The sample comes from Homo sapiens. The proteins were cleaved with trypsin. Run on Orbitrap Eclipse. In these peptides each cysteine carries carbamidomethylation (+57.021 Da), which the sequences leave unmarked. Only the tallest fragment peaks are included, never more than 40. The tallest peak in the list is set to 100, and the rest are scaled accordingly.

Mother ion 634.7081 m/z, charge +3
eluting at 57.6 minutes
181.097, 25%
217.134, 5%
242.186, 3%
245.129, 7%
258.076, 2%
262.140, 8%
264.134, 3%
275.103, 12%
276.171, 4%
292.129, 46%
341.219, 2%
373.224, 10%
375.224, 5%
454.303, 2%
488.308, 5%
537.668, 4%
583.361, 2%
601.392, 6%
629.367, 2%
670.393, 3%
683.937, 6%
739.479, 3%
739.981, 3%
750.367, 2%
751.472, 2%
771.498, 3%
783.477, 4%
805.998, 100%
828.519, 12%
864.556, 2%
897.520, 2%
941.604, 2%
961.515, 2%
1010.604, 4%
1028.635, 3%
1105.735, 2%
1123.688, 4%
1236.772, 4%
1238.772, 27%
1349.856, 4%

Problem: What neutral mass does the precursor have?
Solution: It comes to 1901.102 Da, via (m/z − 1.00728) × 3.

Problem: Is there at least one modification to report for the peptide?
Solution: Modifications to report: none.

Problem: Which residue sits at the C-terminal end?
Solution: Aspartate [D].

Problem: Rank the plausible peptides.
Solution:
* YQPFKPLSIGGIIILKD, probability 0.99

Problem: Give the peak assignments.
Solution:
ion	m/z
internal-PF-CO	217.134
internal-LK	242.186
internal-PF	245.129
y2	262.140
a2	264.134
b2-NH3	275.103
internal-FK	276.171
b2	292.129
internal-IGGI	341.219
internal-PFK	373.224
y3	375.224
y4	488.308
y15+++	537.668
internal-PFKPL	583.361
y5	601.392
internal-PFKPLS	670.393
y13++	683.937
y7	771.498
y15++	805.998
y8	828.519
y9	941.604
b8	961.515
y10	1028.635
y12	1238.772